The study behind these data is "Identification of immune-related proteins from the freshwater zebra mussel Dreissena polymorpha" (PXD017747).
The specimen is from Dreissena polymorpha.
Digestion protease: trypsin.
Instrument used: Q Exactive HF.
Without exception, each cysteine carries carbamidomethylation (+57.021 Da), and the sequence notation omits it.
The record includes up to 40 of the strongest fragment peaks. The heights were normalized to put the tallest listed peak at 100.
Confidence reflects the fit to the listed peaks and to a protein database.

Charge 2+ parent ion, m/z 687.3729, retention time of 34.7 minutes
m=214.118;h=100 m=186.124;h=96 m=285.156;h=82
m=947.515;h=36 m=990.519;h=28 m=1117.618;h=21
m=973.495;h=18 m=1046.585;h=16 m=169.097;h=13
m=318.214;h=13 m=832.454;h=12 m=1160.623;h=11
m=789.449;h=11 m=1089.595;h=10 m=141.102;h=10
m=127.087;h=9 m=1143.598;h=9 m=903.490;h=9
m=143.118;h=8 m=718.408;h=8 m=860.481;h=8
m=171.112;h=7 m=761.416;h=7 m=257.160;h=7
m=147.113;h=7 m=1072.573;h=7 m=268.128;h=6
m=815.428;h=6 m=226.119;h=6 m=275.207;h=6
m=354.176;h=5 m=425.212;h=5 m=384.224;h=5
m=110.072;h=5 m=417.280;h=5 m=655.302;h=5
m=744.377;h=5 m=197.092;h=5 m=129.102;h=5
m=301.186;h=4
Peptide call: NVAVSAATNEVK(carb)K (probable, 90%)
Mods: carbamylation on K12
Chemical formula: C57H100N18O21
Bond coverage: 9 of 12
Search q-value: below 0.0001
Protein: Uncharacterized protein (DPMN_145644, A0A9D4J1D9)
Species: Dreissena polymorpha
Residues whose order the peaks leave open: N1-V2, T8-E10
Fragment matches:
| m/z | ion |
|---|---|
| 214.12 | b2 |
| 186.12 | a2 |
| 285.16 | b3 |
| 990.52 | y9 |
| 973.50 | y9-NH3 |
| 318.21 | y2 |
| 832.45 | y7 |
| 1160.62 | y11 |
| 1089.60 | y10 |
| 1143.60 | y11-NH3 |
| 903.49 | y8 |
| 143.12 | int. VA-CO |
| 171.11 | int. VA |
| 761.42 | y6 |
| 257.16 | a3 |
| 147.11 | y1 |
| 1072.57 | y10-NH3 |
| 268.13 | b3-NH3 |
| 815.43 | y7-NH3 |
| 384.22 | b4 |
| 417.28 | y3 |
| 197.09 | b2-NH3 |
| 129.10 | y1-H2O |
| 301.19 | y2-NH3 |